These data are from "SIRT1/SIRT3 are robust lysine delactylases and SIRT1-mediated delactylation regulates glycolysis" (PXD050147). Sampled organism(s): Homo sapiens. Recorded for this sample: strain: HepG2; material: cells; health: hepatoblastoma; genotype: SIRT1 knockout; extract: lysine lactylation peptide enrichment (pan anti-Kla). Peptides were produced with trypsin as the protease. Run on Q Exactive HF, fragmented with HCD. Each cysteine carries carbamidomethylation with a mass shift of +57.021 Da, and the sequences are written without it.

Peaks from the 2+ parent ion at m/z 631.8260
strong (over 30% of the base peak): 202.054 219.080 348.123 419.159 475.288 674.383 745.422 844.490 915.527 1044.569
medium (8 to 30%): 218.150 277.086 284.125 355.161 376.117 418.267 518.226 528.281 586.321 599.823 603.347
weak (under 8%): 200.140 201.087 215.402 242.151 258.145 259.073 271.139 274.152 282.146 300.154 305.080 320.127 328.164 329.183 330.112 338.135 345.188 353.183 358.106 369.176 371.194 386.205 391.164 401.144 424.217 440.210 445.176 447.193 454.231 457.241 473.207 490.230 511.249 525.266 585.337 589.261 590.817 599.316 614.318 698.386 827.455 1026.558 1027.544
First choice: AM(ox)EAVAAQGK(lac)AK (75%); alternatively something else (25%)
Peak assignments:
| m/z | ion |
|---|---|
| 745.42 | y7 |
| 219.08 | b2 |
| 348.12 | b3 |
| 844.49 | y8 |
| 1044.57 | y10 |
| 674.38 | y6 |
| 475.29 | y4 |
| 419.16 | b4 |
| 915.53 | y9 |
| 355.16 | b4-CH4SO |
| 603.35 | y5 |
| 284.13 | b3-CH4SO |
| 599.82 | prec-CH4SO^2+ |
| 277.09 | int. M(ox)E |
| 418.27 | y3 |
| 586.32 | y5-NH3 |
| 218.15 | y2 |
| 518.23 | b5 |
| 329.18 | y6-NH3^2+ |
| 454.23 | b5-CH4SO |
| 1026.56 | y10-H2O |
| 330.11 | b3-H2O |
| 457.24 | int. AQGK(lac) |
| 320.13 | a3 |
| 391.16 | a4 |
| 490.23 | a5 |
| 258.15 | int. GK(lac) |
| 201.09 | int. EA |
| 447.19 | int. M(ox)EAV |
| 328.16 | int. AAQG |
| 282.15 | int. EAV-H2O |
| 386.21 | int. QGK(lac) |
| 371.19 | int. EAVA |
| 525.27 | b6-CH4SO |
| 271.14 | int. AAQ |
| 300.15 | int. EAV |
| 827.46 | y8-NH3 |
| 200.14 | y2-H2O |
| 589.26 | b6 |
| 259.07 | int. M(ox)E-H2O |
| 242.15 | int. AVA |
| 1027.54 | y10-NH3 |